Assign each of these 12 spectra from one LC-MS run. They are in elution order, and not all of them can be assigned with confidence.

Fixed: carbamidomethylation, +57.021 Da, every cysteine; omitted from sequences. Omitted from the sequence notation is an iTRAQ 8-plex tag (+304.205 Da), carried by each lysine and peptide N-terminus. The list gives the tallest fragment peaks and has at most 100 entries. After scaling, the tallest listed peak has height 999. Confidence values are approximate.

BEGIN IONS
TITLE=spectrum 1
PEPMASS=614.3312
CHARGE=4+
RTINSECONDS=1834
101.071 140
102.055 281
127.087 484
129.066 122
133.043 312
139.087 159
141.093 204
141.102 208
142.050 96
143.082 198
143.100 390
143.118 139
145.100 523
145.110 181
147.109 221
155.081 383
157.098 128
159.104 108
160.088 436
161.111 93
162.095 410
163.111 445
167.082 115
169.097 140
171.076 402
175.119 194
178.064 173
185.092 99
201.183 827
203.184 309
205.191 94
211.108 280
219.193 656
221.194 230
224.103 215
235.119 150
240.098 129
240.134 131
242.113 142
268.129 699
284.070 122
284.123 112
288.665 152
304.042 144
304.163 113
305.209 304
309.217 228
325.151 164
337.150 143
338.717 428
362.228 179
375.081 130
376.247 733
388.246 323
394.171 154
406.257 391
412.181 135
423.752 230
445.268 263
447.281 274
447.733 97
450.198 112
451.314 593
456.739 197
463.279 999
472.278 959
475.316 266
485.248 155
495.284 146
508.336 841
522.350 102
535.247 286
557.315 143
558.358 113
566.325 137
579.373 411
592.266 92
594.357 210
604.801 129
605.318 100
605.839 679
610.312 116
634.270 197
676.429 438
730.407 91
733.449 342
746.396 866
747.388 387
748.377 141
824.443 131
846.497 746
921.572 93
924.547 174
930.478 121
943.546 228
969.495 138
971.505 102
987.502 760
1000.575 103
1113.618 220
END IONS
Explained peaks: internal GPS-H2O 224.103; internal GPS 242.113; internal P[Oxidation]GP 268.129; internal GP[Oxidation]P[Oxidation] 284.123; cleaved tag 305.209; internal GPP[Oxidation]G 325.151; y4++ 338.717; b1 406.257; internal P[Oxidation]GPSG 412.181; y6++ 423.752; b2-H2O 445.268; y1 451.314; b2 463.279; y7++ 472.278; y2 508.336; internal PP[Oxidation]GPP[Oxidation]G 535.247; y9++ 557.315; y3 579.373; y10++ 605.839; y4 676.429; y5 733.449; b5 746.396; y6 846.497; b7 930.478; y7 943.546; b8-H2O 969.495; b8 987.502; y8 1000.575; y9 1113.618
Best match: TGP[Oxidation]P[Oxidation]GPSGISGPP[Oxidation]GPP[Oxidation]GPAGK (likely) / TGPP[Oxidation]GP[Oxidation]SGISGPP[Oxidation]GPP[Oxidation]GPAGK (long shot)
Neutral mass: 2453.296 Da

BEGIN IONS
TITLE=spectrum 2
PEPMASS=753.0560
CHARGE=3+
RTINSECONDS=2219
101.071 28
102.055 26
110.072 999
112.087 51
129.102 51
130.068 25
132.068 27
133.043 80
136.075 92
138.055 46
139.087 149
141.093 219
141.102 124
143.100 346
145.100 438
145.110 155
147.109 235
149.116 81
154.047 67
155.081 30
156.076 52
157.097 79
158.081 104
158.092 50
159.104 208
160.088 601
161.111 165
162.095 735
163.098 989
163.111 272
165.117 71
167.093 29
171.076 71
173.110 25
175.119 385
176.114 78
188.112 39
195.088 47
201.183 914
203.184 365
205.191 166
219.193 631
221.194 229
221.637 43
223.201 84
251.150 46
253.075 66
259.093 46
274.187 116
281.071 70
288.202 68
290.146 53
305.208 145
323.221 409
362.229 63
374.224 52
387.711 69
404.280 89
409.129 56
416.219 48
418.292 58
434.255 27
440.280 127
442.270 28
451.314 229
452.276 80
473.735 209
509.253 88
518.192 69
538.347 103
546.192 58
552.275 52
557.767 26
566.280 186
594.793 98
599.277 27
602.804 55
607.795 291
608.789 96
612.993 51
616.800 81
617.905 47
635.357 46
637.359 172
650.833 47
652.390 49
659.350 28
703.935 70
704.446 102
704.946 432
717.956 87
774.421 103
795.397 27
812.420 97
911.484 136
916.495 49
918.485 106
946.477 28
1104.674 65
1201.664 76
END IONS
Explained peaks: H immonium 110.072; C(cam) immonium 133.043; cleaved tag 305.208; b4++ 387.711; b5++ 416.219; y1 451.314; b1 452.276; b6++ 473.735; b7++ 509.253; y2 538.347; b8-NH3++ 557.767; b8++ 566.280; b9-H2O++ 607.795; b9++ 616.800; y3-NH3 635.357; b3 637.359; y3 652.390; b4 774.421; y4-NH3 795.397; y4 812.420; y5 911.484; b6 946.477
Best match: FNAHGDANTIVCNSK via the M+1 peak (near certain)
Matched intensity: 22%
Neutral mass: 2256.146 Da (M+1 peak)
Order taken from the database: N2-A3

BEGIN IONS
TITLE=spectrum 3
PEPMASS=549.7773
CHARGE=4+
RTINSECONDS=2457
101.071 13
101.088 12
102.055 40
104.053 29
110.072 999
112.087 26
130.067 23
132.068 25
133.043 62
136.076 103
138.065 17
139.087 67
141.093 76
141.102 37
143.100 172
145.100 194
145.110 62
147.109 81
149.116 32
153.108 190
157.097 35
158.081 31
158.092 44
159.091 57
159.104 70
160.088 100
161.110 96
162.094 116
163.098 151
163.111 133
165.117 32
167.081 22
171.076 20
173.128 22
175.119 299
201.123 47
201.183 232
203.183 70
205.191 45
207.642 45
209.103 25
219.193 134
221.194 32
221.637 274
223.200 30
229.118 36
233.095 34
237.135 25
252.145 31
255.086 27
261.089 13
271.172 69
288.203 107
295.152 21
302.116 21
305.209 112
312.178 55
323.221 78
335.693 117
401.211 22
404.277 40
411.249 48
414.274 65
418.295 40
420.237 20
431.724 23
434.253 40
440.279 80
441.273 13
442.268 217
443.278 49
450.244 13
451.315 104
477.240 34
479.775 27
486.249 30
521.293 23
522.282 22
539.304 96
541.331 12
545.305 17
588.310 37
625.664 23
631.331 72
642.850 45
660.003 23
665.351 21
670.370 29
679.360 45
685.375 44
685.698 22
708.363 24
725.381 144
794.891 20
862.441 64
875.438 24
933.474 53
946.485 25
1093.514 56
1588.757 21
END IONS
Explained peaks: Q immonium 101.071; E immonium 102.055; M immonium 104.053; H immonium 110.072; R-NH3 immonium 112.087; C(cam) immonium 133.043; y1-NH3 158.092; W immonium 159.091; internal SL-CO 173.128; y1 175.119; internal SL 201.123; internal AH 209.103; b1++ 221.637; internal VE 229.118; internal MT 233.095; internal VH 237.135; internal EM 261.089; b2++ 271.172; y2-NH3 295.152; cleaved tag 305.209; y2 312.178; b3++ 335.693; b4++ 401.211; y3 411.249; a1 414.274; y6++ 431.724; b1 442.268; b6-H2O++ 486.249; y4-H2O 521.293; y4-NH3 522.282; y4 539.304; b2 541.331; b3 670.370; y5-NH3 708.363; y5 725.381; y6 862.441; y7 933.474; y8 1093.514
Best match: HVEMTSLCAHWQVHR via the M+1 peak (near certain)
Matched intensity: 48%
Neutral mass: 2195.080 Da (M+1 peak)
Order taken from the database: T5-L7

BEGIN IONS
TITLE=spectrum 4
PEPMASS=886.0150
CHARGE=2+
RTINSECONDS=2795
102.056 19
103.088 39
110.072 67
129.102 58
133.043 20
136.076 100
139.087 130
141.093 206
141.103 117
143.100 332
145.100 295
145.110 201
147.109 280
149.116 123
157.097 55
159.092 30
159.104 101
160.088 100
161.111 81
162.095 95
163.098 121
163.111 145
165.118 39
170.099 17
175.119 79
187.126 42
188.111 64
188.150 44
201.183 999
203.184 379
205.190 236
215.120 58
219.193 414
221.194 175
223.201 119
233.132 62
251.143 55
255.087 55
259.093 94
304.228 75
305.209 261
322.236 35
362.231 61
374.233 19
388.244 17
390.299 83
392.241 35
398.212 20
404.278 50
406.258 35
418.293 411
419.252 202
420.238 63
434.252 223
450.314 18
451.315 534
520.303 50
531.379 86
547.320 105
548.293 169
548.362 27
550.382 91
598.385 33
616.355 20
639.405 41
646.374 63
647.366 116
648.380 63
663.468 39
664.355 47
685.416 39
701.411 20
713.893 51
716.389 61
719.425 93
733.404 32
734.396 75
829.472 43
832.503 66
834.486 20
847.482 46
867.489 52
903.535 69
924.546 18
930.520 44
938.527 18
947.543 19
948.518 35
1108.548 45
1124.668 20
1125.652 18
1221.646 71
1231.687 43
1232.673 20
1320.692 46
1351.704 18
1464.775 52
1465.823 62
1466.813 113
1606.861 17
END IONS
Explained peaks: C(cam) immonium 133.043; cleaved tag 305.209; b1 419.252; y1 451.315; a2 520.303; b2 548.293; y2 550.382; b3 647.366; y3 663.468; b4-H2O 716.389; b4 734.396; b5-H2O 829.472; b5 847.482; y5 924.546; b6-H2O 930.520; b6 948.518; b7 1108.548; y7 1124.668; b8 1221.646; b9 1320.692
Best match: NQ[Deamidated]VSLTCLVK (toss-up) / N[Deamidated]QVSLTCLVK (toss-up)
Neutral mass: 1770.015 Da

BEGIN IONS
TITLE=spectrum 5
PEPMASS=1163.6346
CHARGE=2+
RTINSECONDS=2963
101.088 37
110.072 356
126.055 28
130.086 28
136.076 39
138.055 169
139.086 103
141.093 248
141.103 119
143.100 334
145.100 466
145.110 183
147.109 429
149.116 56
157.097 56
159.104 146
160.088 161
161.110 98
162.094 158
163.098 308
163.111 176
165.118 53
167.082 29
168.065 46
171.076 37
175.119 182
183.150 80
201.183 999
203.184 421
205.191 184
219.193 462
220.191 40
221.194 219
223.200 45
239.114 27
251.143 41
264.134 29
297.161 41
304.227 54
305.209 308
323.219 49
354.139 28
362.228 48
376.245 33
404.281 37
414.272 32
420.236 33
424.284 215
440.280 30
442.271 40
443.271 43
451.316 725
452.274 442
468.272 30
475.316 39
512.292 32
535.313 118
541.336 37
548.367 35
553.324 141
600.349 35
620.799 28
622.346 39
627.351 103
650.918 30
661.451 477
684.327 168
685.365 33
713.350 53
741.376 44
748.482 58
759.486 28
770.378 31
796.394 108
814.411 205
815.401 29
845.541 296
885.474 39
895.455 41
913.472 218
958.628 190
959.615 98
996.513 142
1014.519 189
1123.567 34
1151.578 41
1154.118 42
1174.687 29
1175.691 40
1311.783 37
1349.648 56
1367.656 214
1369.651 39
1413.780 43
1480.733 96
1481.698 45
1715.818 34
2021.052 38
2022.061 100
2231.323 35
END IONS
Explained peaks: H immonium 110.072; cleaved tag 305.209; internal HTD 354.139; a1 424.284; y1 451.316; b1 452.274; b2-H2O 535.313; b2 553.324; y3 661.451; b9++ 684.327; a3 685.365; b3 713.350; y4 748.482; b4-H2O 796.394; b4 814.411; y5 845.541; a5 885.474; b5-H2O 895.455; b5 913.472; y6 958.628; b6-H2O 996.513; b6 1014.519; b7 1151.578; precursor-H2O++ 1154.118; y8 1174.687; y8 iso1 1175.691; b9-H2O 1349.648; b9 1367.656; b10 1480.733
Best match: FTCTVTHTDLPSPLK via the M+1 peak (near certain)
Matched intensity: 40%
Neutral mass: 2325.255 Da (M+1 peak)
Order taken from the database: T8-D9, P13-L14

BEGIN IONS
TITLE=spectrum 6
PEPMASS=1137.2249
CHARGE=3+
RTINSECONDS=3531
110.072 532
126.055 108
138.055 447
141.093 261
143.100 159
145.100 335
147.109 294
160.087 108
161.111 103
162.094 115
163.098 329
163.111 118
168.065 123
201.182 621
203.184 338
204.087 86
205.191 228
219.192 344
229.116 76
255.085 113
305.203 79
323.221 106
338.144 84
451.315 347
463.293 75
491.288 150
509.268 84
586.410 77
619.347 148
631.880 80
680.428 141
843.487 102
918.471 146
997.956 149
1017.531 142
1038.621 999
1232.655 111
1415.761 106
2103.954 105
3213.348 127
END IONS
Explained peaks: H immonium 110.072; internal HEA 338.144; y1 451.315; a1 463.293; b1 491.288; b2 619.347; y3 680.428; y4 843.487; b5 918.471; b14++ 997.956; b6 1017.531; y9 1415.761
Best match: WQQGNVFSCSVMHEALHNHYTQK (very likely)
Matched intensity: 26%
Neutral mass: 3408.653 Da
Order taken from the database: Q3-N5, F7-E14, A15-H19, T21-Q22

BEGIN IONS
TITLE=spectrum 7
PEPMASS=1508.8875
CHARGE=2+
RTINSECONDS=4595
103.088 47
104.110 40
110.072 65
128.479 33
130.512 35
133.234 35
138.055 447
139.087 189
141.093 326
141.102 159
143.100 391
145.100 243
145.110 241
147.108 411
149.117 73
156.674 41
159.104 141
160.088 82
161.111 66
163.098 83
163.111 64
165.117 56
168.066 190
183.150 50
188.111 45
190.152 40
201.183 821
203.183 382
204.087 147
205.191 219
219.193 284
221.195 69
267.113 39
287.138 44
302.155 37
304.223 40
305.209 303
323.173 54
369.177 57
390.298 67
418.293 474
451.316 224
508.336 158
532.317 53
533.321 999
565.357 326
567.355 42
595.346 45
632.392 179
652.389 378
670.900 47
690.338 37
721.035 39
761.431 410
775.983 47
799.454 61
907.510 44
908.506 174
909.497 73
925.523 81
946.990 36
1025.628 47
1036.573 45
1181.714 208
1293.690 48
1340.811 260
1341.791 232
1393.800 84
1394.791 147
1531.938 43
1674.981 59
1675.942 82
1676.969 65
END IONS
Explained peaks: cleaved tag 305.209; internal PDGV 369.177; a1 390.298; b1 418.293; y1 451.316; y2 508.336; b2 533.321; y3 565.357; internal PDGVLL 595.346; b3 632.392; y4 652.389; b4 761.431; y5 799.454; b5 908.506; y7 1025.628; y9 1181.714; b6 1340.811; y11 1393.800; y11 iso1 1394.791; y14 1674.981
Best match: LDVEFKPLAPDGVLLFSGGK via the M+2 peak (near certain)
Matched intensity: 41%
Neutral mass: 3015.760 Da (M+2 peak)
Order taken from the database: P7-A9, P10-D11, G12-V13

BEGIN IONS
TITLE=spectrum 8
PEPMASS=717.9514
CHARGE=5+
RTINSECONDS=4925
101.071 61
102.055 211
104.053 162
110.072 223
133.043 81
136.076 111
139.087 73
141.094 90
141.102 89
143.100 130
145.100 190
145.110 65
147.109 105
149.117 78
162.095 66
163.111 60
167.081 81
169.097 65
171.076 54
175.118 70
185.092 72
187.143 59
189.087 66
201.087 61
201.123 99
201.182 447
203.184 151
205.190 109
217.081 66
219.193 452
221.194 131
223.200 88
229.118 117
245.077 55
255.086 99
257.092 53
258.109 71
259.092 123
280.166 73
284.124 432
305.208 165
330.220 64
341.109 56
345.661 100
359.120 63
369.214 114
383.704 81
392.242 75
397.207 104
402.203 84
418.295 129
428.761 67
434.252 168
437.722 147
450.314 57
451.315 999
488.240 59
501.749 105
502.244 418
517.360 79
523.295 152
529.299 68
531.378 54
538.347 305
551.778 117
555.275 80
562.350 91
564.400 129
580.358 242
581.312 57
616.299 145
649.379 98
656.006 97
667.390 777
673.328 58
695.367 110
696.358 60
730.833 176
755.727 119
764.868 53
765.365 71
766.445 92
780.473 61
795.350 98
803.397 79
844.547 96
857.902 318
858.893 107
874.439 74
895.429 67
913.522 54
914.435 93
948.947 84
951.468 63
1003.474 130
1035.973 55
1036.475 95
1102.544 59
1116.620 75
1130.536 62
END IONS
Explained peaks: E immonium 102.055; M immonium 104.053; H immonium 110.072; C(cam) immonium 133.043; internal AAD 258.109; internal PAD 284.124; cleaved tag 305.208; b1 392.242; internal PADL 397.207; y1 451.315; b6++ 501.749; b2 529.299; y2 538.347; internal PSLAAD 555.275; y3-H2O 649.379; y3 667.390; b10++ 730.833; b11++ 795.350; y5 913.522
Best match: SHCIAEVEN[Deamidated]DEMPADLPSLAADFVESK via the M+2 peak (very likely)
Matched intensity: 33%
Neutral mass: 3584.721 Da (M+2 peak)
Order taken from the database: C3-E6, V7-D10, M12-D22, F23-V24

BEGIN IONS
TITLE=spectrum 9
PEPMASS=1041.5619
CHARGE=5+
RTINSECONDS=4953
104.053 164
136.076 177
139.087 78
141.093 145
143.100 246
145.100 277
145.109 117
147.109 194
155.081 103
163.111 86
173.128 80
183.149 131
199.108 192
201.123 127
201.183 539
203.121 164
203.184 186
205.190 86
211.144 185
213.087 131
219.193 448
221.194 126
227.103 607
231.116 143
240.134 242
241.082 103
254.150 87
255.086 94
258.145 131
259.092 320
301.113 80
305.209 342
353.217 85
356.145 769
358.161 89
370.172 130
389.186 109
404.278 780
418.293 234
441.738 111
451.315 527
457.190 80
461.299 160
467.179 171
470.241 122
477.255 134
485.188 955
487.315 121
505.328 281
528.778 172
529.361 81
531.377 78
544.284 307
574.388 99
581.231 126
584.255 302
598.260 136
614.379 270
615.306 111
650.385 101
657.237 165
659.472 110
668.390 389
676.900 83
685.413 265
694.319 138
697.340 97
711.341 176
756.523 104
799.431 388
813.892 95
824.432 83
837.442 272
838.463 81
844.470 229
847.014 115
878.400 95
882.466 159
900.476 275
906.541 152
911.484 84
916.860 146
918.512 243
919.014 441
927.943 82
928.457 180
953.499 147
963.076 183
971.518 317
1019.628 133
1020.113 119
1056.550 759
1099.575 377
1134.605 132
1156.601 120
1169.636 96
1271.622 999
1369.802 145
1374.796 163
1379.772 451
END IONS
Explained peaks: M immonium 104.053; Y immonium 136.076; internal GTV-H2O 240.134; internal VPG 254.150; internal GTV 258.145; internal QGD 301.113; cleaved tag 305.209; internal PEE 356.145; internal EEV 358.161; internal PGSQ 370.172; internal GTVM 389.186; b1 404.278; y1 451.315; internal PEEE 485.188; b2-H2O 487.315; b2 505.328; y6++ 528.778; internal PEEEV 584.255; internal PGSQNN 598.260; y2 614.379; b3-H2O 650.385; internal LLK 659.472; b3 668.390; internal PEEEVI 697.340; internal LLKP 756.523; b4 799.431; y4 844.470; b5-H2O 882.466; b5 900.476; y10++ 906.541; y19+++ 916.860; b6-H2O 953.499; y11++ 963.076; b6 971.518; y12++ 1019.628; y6 1056.550; b7 1099.575; b8 1156.601; y7 1169.636; b9 1271.622; y19++ 1374.796; y9 1379.772
Best match: VTYMTAQGDPEEEVIGTVMVPGSQNNLLLKPLLPDTEYK via the M+1 peak (very likely)
Matched intensity: 55%
Neutral mass: 5202.773 Da (M+1 peak)
Order taken from the database: P10-V20, P21-L27, P31-L32, P34-D35, T36-E37

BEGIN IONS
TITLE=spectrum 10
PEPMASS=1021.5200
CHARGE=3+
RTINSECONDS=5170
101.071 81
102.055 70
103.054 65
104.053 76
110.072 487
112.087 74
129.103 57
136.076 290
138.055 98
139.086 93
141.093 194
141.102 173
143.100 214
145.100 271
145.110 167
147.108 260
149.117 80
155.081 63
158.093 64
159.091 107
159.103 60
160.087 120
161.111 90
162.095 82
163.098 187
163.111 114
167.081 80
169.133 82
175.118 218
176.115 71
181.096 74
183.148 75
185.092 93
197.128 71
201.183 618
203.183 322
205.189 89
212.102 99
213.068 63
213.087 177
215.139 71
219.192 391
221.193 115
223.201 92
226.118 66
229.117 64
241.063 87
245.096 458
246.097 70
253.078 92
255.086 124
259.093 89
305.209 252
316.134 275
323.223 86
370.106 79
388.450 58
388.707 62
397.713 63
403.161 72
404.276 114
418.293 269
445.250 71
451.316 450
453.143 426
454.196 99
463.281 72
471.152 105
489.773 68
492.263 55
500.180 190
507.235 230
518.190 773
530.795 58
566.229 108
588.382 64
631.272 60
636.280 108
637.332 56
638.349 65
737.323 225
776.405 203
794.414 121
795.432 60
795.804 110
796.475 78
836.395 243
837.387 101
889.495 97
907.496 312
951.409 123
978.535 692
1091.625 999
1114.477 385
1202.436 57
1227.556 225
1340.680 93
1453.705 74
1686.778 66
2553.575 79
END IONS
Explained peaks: E immonium 102.055; M immonium 104.053; R-NH3 immonium 112.087; Y immonium 136.076; y1-NH3 158.093; y1 175.118; cleaved tag 305.209; internal PM[Oxidation]A 316.134; internal PM[Oxidation]AS 403.161; b2 463.281; y4 507.235; internal PM[Oxidation]ASD 518.190; internal PM[Oxidation]ASDL 631.272; y5 636.280; y6 737.323; b5-H2O 776.405; b5 794.414; y7 836.395; b6-H2O 889.495; b6 907.496; y8 951.409; b7 978.535; b8 1091.625; y9 1114.477; y10 1227.556
Best match: GTETTLALPM[Oxidation]ASDLLLYDVTENSMR via the M+1 peak (likely) / GTETTLALP[Oxidation]MASDLLLYDVTENSMR via the M+1 peak (long shot)
Neutral mass: 3061.538 Da (M+1 peak)

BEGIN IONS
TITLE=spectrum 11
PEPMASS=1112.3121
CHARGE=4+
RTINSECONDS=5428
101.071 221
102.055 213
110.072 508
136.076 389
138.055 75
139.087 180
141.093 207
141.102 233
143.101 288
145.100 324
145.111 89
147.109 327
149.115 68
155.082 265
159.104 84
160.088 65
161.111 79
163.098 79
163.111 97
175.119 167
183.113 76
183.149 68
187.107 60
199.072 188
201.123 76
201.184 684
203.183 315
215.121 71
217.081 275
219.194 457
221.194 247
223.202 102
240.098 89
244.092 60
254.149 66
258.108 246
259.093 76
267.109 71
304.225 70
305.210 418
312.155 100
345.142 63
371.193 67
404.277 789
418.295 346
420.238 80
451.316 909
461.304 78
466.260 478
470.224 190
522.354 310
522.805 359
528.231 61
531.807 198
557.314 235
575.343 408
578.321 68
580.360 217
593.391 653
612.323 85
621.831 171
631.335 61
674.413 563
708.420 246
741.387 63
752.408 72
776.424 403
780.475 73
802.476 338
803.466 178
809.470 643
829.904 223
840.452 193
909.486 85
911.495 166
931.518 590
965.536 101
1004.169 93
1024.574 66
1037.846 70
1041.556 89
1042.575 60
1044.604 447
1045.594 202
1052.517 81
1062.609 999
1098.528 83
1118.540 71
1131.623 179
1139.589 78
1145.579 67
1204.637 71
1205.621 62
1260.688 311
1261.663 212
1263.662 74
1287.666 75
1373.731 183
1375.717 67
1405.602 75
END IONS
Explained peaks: Q immonium 101.071; E immonium 102.055; H immonium 110.072; internal PG 155.082; internal LS-H2O 183.113; internal SE-H2O 199.072; internal LS 201.123; internal SE 217.081; internal QE-H2O 240.098; internal PGV 254.149; internal QE 258.108; internal HE 267.109; cleaved tag 305.210; internal SEQ 345.142; internal QEL 371.193; b1 404.277; y1 451.316; b2 461.304; internal PGVTD 470.224; y2 522.354; y8-H2O++ 522.805; y8++ 531.807; b3 575.343; y3 593.391; b4 674.413; y4 708.420; b5 802.476; y5 809.470; b6 931.518; b7 1044.604; y8-NH3 1045.594; y8 1062.609; b8 1131.623; y9-H2O 1204.637; b19++ 1205.621; b9 1260.688; b10 1373.731
Best match: VGNVQELSELSEQVLETLHDAM[Oxidation]HETLCPGVTDAAK via the M+1 peak (likely) / VGNVQELSELSEQ[Deamidated]VLETLHDAM[Oxidation]HETLCPGVTDAAK (long shot) / VGNVQELSELSEQVLETLH[Oxidation]DAMHETLCPGVTDAAK via the M+1 peak (long shot)
Neutral mass: 4445.219 Da (M+1 peak)

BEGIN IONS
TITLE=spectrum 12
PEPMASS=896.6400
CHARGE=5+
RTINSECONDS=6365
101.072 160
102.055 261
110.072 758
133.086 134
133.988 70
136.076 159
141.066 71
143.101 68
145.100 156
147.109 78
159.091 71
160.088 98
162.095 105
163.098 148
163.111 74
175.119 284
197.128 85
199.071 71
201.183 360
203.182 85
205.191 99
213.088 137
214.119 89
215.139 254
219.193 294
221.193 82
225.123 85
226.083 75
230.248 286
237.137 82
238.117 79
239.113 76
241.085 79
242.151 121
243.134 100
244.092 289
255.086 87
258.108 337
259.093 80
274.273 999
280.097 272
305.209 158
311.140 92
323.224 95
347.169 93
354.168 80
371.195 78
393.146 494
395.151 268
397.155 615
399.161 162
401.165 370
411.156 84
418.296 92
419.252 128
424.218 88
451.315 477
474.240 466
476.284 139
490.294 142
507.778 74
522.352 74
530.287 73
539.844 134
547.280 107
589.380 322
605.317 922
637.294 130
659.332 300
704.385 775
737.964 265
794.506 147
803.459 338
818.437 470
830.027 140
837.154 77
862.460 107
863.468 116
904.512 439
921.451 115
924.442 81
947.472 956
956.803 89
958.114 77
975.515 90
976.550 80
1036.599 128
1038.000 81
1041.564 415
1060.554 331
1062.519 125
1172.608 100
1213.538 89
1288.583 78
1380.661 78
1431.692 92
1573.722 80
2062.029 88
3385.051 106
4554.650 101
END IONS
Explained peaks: Q immonium 101.072; E immonium 102.055; H immonium 110.072; Y immonium 136.076; y1 175.119; cleaved tag 305.209; internal PDST 401.165; b1 419.252; y4 476.284; b2 490.294; b3 605.317; internal PDSTHV 637.294; b4 704.385; y7 803.459; b5 818.437; y8 904.512; b6 947.472; y9 1041.564; b7 1060.554; y18++ 1062.519; y10 1172.608; y24++ 1380.661
Best match: NADVNELQEIASEPDSTHVYNVAEFDLMHTVVESLTR via the M+2 peak (very likely)
Matched intensity: 39%
Neutral mass: 4478.164 Da (M+2 peak)
Order taken from the database: Q8-E13, P14-V19, Y20-L27, V31-E33, S34-T36

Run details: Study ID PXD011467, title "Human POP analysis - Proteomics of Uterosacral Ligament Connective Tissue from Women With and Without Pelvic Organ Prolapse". This one is from Homo sapiens. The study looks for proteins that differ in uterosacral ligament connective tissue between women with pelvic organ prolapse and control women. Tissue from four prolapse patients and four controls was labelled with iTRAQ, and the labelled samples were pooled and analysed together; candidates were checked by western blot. Tissue ground in liquid nitrogen, extracted in SDS/DTT/Tris buffer at 95 °C with sonication, tryptic digestion, iTRAQ labelling, LC-MS/MS on a Q Exactive. Experimental condition: material: uterosacral ligament connective tissue. Digestion of the proteins employed trypsin. Spectra were acquired on Q Exactive.